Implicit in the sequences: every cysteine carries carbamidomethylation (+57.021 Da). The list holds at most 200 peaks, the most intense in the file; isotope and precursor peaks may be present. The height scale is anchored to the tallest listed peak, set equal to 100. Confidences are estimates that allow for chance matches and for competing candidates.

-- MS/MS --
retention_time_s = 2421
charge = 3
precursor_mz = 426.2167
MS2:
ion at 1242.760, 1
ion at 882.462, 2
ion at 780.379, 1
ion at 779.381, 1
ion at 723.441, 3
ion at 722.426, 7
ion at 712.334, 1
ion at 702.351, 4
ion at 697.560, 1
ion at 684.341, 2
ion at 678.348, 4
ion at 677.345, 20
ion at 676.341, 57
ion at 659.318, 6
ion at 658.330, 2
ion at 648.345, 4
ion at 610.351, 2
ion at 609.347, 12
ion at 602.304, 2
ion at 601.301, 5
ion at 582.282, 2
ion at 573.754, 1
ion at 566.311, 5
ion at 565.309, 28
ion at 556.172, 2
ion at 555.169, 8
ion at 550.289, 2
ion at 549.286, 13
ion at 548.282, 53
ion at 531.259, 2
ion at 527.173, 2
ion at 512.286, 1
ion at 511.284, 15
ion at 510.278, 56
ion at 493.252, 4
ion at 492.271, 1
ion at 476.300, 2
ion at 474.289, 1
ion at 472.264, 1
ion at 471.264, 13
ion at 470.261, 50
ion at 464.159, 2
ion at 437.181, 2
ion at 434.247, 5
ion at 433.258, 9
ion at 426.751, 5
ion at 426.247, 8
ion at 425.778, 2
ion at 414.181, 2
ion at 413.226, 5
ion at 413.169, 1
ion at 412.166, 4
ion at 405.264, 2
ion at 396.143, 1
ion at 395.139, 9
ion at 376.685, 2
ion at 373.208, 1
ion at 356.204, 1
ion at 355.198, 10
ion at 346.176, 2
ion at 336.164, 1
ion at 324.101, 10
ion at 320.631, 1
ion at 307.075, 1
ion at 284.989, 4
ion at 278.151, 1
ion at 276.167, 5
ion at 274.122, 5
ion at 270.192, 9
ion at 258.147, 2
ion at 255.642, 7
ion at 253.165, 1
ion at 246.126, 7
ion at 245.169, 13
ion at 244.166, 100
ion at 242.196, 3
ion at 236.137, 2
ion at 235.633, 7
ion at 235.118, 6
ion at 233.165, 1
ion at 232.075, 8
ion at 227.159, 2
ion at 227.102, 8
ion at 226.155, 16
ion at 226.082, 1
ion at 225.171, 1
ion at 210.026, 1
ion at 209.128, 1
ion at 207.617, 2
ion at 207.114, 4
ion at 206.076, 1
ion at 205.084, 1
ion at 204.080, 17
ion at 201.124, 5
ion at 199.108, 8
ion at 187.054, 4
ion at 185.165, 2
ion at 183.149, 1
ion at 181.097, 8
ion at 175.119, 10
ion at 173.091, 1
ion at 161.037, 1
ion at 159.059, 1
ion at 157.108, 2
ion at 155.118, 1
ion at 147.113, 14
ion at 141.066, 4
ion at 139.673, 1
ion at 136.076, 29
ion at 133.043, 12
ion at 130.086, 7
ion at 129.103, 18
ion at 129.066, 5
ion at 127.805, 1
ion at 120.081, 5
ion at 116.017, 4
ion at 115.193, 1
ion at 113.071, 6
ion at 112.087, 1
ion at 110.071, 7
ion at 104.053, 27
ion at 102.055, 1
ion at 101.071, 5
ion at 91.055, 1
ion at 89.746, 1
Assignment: RLYDQMPEPK
How sure: high, 99%
Other candidates: none close
PTMs: none
Chemical formula: C56H89N15O17S
Monoisotopic mass: 1275.6282 Da
Intensity explained: 58%
Bonds covered: 8 of 9
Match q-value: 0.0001
From protein: NADH-quinone oxidoreductase subunit B (nuoB, O25851)
Location: 80-89
Species: Helicobacter pylori
Measured neutral mass: 1275.628 Da
Interpreted peaks: 147.113 -> y1, 244.166 -> y2, 373.208 -> y3, 470.261 -> y4, 235.633 -> y4^2, 601.301 -> y5, 270.192 -> b2, 433.258 -> b3, 548.282 -> b4, 676.341 -> b5, 129.103 -> y1-H2O, 130.086 -> y1-NH3, 226.155 -> y2-H2O, 355.198 -> y3-H2O, 712.334 -> y6-NH3, 414.181 -> y7-NH3^2, 253.165 -> b2-NH3, 531.259 -> b4-NH3, 658.330 -> b5-H2O, 659.318 -> b5-NH3, 242.196 -> a2, 405.264 -> a3, 648.345 -> a5, 199.108 -> internal-PE-CO, 227.102 -> internal-PE, 101.071 -> imm. Q, 102.055 -> imm. E, 104.053 -> imm. M, 112.087 -> imm. R-NH3, 136.076 -> imm. Y, 227.159 -> y2-H2O M+1, 236.137 -> y4^2 M+1, 245.169 -> y2 M+1, 356.204 -> y3-H2O M+1, 471.264 -> y4 M+1, 472.264 -> y4 M+2, 549.286 -> b4 M+1, 550.289 -> b4 M+2, 602.304 -> y5 M+1, 677.345 -> b5 M+1, 678.348 -> b5 M+2

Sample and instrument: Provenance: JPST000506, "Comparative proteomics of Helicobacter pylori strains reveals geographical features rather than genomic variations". Experimental condition: organism: Helicobacter pylori. Proteins were proteolysed with trypsin.